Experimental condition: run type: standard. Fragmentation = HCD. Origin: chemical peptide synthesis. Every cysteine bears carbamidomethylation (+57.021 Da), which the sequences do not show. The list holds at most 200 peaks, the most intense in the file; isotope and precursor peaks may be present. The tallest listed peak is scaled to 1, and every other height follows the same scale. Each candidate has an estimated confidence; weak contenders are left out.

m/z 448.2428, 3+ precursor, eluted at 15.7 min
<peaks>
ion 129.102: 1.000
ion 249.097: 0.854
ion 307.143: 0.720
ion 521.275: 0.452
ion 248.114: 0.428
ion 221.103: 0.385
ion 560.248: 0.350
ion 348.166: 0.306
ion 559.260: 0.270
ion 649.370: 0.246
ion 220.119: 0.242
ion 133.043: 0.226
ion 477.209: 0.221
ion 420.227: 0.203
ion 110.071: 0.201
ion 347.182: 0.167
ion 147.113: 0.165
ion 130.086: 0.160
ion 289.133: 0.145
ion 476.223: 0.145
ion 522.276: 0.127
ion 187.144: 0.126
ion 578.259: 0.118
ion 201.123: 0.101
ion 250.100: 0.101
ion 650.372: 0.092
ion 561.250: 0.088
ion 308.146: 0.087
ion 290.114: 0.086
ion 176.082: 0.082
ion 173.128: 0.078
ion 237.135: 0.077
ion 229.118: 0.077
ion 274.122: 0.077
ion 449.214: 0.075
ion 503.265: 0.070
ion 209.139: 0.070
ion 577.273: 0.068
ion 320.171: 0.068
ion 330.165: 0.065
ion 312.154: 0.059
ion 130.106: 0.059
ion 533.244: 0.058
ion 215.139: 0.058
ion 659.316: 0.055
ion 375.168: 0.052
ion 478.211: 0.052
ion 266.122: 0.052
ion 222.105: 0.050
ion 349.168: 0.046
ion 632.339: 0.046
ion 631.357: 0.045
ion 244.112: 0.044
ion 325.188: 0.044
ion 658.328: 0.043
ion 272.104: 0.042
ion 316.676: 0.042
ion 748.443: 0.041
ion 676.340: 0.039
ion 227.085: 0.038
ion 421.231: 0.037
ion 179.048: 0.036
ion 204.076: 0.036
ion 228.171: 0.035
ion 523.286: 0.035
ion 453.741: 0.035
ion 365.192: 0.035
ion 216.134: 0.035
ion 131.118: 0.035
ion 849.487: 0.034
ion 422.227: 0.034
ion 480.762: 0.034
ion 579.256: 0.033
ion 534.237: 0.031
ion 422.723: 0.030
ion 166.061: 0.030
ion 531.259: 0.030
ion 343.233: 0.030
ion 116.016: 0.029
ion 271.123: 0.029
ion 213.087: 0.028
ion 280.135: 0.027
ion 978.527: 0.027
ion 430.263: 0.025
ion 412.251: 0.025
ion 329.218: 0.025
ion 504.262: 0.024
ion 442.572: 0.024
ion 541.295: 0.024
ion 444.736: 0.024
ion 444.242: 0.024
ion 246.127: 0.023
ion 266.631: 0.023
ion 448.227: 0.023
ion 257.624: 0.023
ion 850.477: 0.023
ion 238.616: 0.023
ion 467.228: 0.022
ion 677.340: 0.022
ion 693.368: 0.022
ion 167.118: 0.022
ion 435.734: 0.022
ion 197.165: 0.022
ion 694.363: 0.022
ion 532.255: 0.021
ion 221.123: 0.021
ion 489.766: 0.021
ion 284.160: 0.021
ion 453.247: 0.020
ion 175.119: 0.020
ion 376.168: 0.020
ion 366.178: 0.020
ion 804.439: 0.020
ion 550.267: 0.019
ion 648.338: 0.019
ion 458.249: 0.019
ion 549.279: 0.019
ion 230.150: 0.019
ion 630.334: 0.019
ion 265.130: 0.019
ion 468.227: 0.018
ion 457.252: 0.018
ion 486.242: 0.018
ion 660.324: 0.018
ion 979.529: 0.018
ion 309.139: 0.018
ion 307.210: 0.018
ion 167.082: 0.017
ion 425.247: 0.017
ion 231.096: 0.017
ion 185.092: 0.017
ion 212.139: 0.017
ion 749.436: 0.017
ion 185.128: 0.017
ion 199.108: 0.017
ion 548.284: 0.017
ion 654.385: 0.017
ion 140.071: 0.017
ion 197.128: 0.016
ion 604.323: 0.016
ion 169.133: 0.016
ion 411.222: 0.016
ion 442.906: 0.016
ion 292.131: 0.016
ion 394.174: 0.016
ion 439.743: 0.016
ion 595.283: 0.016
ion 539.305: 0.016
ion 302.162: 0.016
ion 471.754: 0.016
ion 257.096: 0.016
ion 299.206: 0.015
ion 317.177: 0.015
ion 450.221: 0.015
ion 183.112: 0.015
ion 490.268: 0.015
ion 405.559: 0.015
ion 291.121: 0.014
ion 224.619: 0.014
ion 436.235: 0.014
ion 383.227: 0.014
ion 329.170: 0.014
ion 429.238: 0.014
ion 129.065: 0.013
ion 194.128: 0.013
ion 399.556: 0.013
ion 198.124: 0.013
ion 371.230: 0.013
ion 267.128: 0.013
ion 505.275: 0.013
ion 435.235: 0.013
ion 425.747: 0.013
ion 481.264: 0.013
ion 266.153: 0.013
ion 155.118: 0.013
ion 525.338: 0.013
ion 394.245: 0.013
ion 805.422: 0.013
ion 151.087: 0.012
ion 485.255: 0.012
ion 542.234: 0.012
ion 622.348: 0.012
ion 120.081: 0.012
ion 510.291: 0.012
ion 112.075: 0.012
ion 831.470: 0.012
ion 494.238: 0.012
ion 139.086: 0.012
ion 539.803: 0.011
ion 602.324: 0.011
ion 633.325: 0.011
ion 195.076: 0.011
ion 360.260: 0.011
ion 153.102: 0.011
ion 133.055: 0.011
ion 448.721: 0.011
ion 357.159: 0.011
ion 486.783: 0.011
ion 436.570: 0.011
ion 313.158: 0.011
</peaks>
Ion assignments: 147.113 is y1 +K | 307.143 is y2 +C | 420.227 is y3 +L | 521.275 is y4 +T | 649.370 is y5 +K | 325.188 is y5++ | 748.443 is y6 +V | 849.487 is y7 +T | 425.247 is y7++ | 978.527 is y8 +E | 489.766 is y8++ | 539.305 is y9++ +V | 405.559 is y10+++ +H | 266.122 is b2 +QH | 365.192 is b3 +V | 494.238 is b4 +E | 595.283 is b5 +T | 129.102 is y1-H2O | 130.086 is y1-NH3 | 289.133 is y2-H2O | 290.114 is y2-NH3 | 503.265 is y4-H2O | 631.357 is y5-H2O | 632.339 is y5-NH3 | 316.676 is y5-NH3++ | 831.470 is y7-H2O | 480.762 is y8-H2O++ | 248.114 is b2-H2O | 249.097 is b2-NH3 | 347.182 is b3-H2O | 348.166 is b3-NH3 | 476.223 is b4-H2O | 477.209 is b4-NH3 | 238.616 is b4-H2O++ | 577.273 is b5-H2O | 578.259 is b5-NH3 | 676.340 is b6-H2O | 804.439 is b7-H2O | 805.422 is b7-NH3 | 453.247 is b8-H2O++ | 453.741 is b8-NH3++ | 442.572 is p-NH3+++ | 173.128 is int. TV-CO | 183.112 is int. TV-H2O | 187.144 is int. TL-CO | 197.128 is int. TL-H2O | 201.123 is int. TV | 209.139 is int. HV-CO | 212.139 is int. KT-H2O | 213.087 is int. ET-H2O | 215.139 is int. TL | 228.171 is int. VK | 229.118 is int. VE | 230.150 is int. KT | 231.096 is int. ET | 237.135 is int. HV | 246.127 is int. LC-CO | 274.122 is int. LC | 312.154 is int. VET-H2O | 329.218 is int. TVK | 330.165 is int. VET | 343.233 is int. KTL | 357.159 is int. TLC-H2O | 366.178 is int. HVE | 375.168 is int. TLC | 430.263 is int. TVKT | 110.071 is H immonium | 133.043 is C(cam) immonium | 130.106 is y1-H2O iso1 | 250.100 is b2-NH3 iso1 | 267.128 is b2 iso1 | 308.146 is y2 iso1 | 313.158 is int. VET-H2O iso1 | 317.177 is y5-NH3++ iso1 | 349.168 is b3-NH3 iso1 | 376.168 is int. TLC iso1 | 421.231 is y3 iso1 | 425.747 is y7++ iso1 | 442.906 is p-NH3+++ iso1 | 478.211 is b4-NH3 iso1 | 481.264 is y8-H2O++ iso1 | 490.268 is y8++ iso1 | 522.276 is y4 iso1 | 539.803 is y9++ iso1 | 650.372 is y5 iso1 | 677.340 is b6-H2O iso1 | 979.529 is y8 iso1
Proposed peptides:
  QHVETVKTLCK: secure, 99%
PTMs: only the fixed ones
Molecular formula: C57H99N17O18S
Monoisotopic mass: 1341.7075 Da
Observed mass: 1341.707 Da
Order taken from the database: none